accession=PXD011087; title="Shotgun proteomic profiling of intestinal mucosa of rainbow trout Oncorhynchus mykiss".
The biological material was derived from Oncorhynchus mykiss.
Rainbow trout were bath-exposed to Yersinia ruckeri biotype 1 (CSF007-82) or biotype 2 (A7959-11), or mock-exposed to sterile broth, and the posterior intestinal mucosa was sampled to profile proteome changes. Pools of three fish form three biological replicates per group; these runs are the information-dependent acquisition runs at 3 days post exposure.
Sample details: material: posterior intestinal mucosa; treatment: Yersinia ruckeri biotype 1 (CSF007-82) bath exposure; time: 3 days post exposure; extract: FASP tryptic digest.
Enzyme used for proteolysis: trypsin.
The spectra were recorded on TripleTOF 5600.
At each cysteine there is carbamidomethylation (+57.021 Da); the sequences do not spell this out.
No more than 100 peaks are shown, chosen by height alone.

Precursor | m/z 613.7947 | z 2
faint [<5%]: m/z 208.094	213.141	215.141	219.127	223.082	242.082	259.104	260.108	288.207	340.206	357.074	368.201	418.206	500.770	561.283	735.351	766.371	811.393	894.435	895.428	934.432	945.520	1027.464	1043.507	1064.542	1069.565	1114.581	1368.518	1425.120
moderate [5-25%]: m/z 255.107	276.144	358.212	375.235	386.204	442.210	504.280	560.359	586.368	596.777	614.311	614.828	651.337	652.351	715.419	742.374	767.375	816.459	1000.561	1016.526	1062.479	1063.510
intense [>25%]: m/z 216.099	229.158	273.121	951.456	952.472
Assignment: FQGQDFESLR
Posterior probability: 99%
Next best: none
Molecular formula: C54H79N15O18
Calculated mass: 1225.5728 Da
Error: +1.7 ppm
Cleavages seen: 7 of 9
Precursor neutral mass: 1225.575 Da
Labelled peaks: 288.207 = y2 | 375.235 = y3 | 504.280 = y4 | 651.337 = y5 | 766.371 = y6 | 894.435 = y7 | 951.456 = y8 | 358.212 = y3-NH3 | 934.432 = y8-NH3 | 1062.479 = y9-NH3 | 259.104 = b2-NH3